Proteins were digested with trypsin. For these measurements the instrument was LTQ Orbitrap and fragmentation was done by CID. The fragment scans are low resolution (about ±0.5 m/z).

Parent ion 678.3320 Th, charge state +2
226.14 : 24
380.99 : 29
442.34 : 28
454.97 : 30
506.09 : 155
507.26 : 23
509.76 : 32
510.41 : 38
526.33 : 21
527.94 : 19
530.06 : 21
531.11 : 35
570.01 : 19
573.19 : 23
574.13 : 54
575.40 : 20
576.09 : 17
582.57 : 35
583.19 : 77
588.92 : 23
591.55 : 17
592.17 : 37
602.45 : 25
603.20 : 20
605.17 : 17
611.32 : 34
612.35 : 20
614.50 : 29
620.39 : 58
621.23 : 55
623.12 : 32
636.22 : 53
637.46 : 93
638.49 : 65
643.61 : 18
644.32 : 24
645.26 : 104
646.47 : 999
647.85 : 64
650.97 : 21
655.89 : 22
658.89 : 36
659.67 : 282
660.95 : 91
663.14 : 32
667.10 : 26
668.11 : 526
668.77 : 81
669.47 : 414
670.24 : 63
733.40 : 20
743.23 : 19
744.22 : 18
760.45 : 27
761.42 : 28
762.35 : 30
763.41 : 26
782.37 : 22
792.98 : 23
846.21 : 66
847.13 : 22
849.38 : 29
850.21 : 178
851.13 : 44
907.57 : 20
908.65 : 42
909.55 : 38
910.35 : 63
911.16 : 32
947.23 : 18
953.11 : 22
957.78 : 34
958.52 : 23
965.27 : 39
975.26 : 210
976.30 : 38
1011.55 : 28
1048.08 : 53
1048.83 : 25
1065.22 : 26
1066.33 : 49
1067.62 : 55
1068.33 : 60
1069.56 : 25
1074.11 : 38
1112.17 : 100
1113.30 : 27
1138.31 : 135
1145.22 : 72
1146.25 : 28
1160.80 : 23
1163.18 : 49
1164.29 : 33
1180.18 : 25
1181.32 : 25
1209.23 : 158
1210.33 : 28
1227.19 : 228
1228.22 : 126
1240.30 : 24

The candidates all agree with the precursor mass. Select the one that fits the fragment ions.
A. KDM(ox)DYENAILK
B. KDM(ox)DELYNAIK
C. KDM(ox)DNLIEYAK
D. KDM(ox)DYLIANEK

Option C, KDM(ox)DNLIEYAK. Matched b and y ions stand at 9 for A, 9 for B, 17 for C and 11 for D.

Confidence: confident
Peak assignments: 669.47 (parent-H2O^2); 1227.19 (y10); 975.26 (b8); 850.21 (y7); 1209.23 (b10); 506.09 (b4); 1138.31 (b9); 1228.22 (y10 M+1); 1112.17 (y9); 846.21 (b7); 851.13 (y7 M+1); 965.27 (y8); 976.30 (b8 M+1); 623.12 (y5); 380.99 (y3); 1113.30 (y9 M+1); 507.26 (b4 M+1); 847.13 (b7 M+1); 605.17 (y5-H2O)